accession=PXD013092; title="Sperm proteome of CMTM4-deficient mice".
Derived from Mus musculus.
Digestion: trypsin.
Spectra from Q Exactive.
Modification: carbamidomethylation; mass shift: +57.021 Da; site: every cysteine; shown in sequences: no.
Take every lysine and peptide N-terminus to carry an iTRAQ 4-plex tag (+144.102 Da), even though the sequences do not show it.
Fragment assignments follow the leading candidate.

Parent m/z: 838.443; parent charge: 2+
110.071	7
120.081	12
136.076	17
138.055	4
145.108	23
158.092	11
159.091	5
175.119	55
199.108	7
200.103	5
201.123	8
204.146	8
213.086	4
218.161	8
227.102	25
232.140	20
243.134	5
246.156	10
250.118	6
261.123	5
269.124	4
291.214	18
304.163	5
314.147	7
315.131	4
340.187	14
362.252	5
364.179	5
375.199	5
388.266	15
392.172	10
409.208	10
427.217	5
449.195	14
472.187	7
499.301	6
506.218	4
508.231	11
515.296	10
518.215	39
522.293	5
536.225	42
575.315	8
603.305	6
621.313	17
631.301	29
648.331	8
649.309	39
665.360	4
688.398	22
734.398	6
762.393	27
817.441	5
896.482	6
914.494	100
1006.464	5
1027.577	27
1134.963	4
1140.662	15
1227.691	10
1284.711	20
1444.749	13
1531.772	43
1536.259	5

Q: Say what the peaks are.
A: cleaved tag (145.108) | y1-NH3 (158.092) | y1 (175.119) | int. PE-CO (199.108) | int. SL (201.123) | a1 (204.146) | int. PE (227.102) | b1 (232.140) | int. EL (243.134) | y2 (304.163) | int. LPE (340.187) | a2 (364.179) | y3 (375.199) | b2 (392.172) | int. PELS (427.217) | b3 (449.195) | a4 (508.231) | b4-H2O (518.215) | b4 (536.225) | y5 (575.315) | a5 (621.313) | b5-H2O (631.301) | b5 (649.309) | y6 (688.398) | a6 (734.398) | b6 (762.393) | y7 (817.441) | y8-H2O (896.482) | y8 (914.494) | y9 (1027.577) | y10 (1140.662) | y11 (1227.691) | y12 (1284.711) | y13 (1444.749)

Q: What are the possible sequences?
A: SCGSLLPELSLAER (confident, 99%)

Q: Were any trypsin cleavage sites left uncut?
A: It has none.